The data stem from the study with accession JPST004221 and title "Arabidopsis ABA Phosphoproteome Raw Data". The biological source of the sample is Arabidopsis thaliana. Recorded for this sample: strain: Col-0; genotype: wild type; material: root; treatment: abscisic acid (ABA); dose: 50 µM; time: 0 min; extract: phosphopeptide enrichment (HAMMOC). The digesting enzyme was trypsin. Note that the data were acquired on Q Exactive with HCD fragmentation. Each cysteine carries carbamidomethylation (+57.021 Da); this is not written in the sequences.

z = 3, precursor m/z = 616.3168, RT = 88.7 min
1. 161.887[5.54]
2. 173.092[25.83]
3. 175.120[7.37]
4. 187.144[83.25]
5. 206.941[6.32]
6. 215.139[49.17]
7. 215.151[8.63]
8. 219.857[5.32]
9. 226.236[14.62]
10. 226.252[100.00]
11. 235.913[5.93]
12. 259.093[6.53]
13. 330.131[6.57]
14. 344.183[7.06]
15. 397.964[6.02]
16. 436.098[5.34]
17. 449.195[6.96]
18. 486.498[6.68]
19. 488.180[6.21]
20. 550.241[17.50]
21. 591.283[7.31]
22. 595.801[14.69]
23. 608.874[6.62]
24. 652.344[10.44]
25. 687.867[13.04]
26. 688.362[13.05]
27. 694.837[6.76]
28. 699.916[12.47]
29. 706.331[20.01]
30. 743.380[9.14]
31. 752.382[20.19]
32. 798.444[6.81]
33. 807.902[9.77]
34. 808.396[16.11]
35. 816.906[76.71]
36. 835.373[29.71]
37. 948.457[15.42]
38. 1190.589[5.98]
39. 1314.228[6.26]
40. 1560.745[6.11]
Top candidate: TLEEALNKLEGVTCNR [secure, 99%]
Modifications: only the fixed ones; Molecular formula: C76H131N23O28S; Mass error: +1.7 ppm; Intensity explained: 64%; Cleavages seen: 11 of 15; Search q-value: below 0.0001; Observed mass: 1845.929 Da; Order not fixed by the main ion series: T1-L2, N7-K8, G11-V12, C14-N15
Peak assignments: y1 (175.120), a2 (187.144), b2 (215.139), int. EE (259.093), int. EEA (330.131), b3 (344.183), y3 (449.195), y4 (550.241), y10(2+) (595.801), y11(2+) (652.344), y12(2+) (687.867), y12(2+) M+1 (688.362), y6 (706.331), y13-18(2+) (743.380), y13(2+) (752.382), y14-18(2+) (807.902), y14-17(2+) (808.396), y14(2+) (816.906), y7 (835.373), y8 (948.457), y10 (1190.589)